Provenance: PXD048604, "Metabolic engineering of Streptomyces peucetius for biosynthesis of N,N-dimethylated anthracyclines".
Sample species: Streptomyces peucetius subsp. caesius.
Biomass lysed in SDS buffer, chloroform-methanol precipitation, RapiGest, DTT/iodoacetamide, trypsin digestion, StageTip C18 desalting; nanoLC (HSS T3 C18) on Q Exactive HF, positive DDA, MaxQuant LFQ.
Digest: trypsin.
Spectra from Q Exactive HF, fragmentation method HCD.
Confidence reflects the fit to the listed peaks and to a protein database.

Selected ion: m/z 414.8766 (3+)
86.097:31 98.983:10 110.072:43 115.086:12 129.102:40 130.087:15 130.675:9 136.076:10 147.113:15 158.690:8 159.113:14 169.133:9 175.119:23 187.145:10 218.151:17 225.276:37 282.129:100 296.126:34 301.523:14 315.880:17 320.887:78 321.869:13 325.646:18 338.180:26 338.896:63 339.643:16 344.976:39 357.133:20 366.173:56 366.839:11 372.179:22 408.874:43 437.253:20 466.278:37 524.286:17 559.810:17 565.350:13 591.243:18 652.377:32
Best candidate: C[+39.9949]GRPHSVYRK
Posterior probability: 70%
Precursor neutral mass: 1241.608 Da
Fragment assignments: {"immonium H": 110.072, "y1-H2O": 129.102, "y1-NH3": 130.087, "immonium Y": 136.076, "y1": 147.113, "b5++": 296.126, "b6++": 339.643, "b3": 357.133, "precursor-H2O+++": 408.874, "y3": 466.278, "y4": 565.350, "b5": 591.243, "y5": 652.377}